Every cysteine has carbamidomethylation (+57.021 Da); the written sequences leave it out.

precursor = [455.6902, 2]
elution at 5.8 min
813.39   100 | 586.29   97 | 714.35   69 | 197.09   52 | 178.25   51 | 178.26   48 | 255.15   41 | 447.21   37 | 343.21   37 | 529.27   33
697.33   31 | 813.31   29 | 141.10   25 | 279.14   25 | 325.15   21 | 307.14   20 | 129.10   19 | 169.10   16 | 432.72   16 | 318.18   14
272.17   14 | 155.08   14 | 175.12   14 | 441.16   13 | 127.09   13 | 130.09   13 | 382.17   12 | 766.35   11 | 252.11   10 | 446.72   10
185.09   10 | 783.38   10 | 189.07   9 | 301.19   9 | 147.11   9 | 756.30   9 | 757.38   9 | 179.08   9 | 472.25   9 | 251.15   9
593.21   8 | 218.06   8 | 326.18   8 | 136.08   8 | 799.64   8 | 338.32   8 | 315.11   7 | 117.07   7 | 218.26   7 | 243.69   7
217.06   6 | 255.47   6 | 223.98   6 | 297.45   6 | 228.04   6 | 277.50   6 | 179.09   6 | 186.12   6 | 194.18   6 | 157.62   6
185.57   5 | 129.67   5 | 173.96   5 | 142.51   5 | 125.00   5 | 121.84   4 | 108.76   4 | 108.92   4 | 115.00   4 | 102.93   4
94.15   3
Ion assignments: 127.09 -> a2, 129.10 -> y1-H2O, 130.09 -> y1-NH3, 136.08 -> imm Y, 147.11 -> y1, 155.08 -> b2, 186.12 -> y2-H2O, 315.11 -> b3, 318.18 -> y3, 593.21 -> b5, 756.30 -> y6, 813.31 -> y7
Candidate sequences:
1) PGCYDNGK (confidence 0.55)
Observed mass: 909.366 Da

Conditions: Derived from Homo sapiens. The proteins were cleaved with trypsin. Fragment spectra were generated by HCD and measured on Orbitrap Fusion Lumos.